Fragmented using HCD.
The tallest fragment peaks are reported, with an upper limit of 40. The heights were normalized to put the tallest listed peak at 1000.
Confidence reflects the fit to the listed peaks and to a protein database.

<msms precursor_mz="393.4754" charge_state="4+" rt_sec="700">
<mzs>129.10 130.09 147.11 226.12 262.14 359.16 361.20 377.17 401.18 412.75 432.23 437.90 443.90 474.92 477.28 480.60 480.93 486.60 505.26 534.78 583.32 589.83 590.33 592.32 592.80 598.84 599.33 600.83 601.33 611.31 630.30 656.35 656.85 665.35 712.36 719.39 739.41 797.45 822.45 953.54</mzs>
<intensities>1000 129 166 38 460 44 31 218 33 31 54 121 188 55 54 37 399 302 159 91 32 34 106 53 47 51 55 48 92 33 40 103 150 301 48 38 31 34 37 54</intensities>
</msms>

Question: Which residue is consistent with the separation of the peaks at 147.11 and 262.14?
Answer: Gap of 115.03 observed, consistent with residue mass 115.03 for aspartate (D).

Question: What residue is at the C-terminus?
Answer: Lysine, i.e. K.

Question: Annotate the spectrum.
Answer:
147.11	y1 +K
262.14	y2 +D
377.17	y3 +D
505.26	y4 +K
719.39	y6 +TI
600.83	y10^2
665.35	y11^2 +E
443.90	y11^3
486.60	y12^3 +K
739.41	b6
953.54	b8 +IT
477.28	b8^2
129.10	y1-H2O
130.09	y1-NH3
359.16	y3-H2O
592.32	y10-NH3^2
656.35	y11-H2O^2
401.18	int EDR
656.85	y11-H2O^2 isotope

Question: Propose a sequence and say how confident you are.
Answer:
* IKEDRPITIKDDK [0.99]